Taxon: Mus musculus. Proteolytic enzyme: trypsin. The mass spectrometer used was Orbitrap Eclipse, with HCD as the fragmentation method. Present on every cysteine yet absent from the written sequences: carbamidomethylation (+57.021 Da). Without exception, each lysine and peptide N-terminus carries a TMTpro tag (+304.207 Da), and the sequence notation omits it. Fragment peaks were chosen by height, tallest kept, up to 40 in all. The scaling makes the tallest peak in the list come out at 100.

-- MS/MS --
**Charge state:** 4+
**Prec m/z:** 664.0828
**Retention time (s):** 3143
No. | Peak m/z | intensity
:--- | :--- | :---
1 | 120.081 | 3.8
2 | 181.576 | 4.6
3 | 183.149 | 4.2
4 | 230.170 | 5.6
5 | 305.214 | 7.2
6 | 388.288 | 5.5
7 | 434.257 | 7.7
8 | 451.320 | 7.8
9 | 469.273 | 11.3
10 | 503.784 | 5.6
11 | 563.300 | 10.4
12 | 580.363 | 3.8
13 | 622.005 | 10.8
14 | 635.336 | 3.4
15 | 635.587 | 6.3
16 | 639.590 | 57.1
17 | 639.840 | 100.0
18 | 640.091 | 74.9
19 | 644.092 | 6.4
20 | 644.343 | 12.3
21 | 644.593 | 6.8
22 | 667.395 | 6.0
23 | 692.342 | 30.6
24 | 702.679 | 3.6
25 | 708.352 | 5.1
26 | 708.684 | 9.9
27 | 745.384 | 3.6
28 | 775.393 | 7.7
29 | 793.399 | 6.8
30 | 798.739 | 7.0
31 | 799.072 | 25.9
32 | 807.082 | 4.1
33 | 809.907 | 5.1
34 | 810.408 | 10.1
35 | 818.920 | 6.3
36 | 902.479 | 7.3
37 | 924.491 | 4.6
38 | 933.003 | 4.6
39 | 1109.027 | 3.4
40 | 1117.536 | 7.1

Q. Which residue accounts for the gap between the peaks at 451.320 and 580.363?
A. The gap equals 129.043 and corresponds to glutamate (E), which has a residue mass of 129.043.

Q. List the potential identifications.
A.
* EEEPIFTRQDS[+79.9663]NRSEK 98%

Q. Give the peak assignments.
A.
451.320: y1
580.363: y2
667.395: y3
469.273: y5(2+)
434.257: b1
563.300: b2
692.342: b3
902.479: b5
775.393: b10(2+)
503.784: y6-98(2+)
809.907: b11-98(2+)
639.590: parent-98(4+)
120.081: F immonium
305.214: intact tag
639.840: parent-98(4+) 13C
640.091: parent-98(4+) 13C2

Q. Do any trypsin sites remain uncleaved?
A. No cut occurred after R8 and R13, so the count is 2.

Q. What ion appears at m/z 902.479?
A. Identity of m/z 902.479: b5 - the first 5 residues (EEEPI), charge 1+.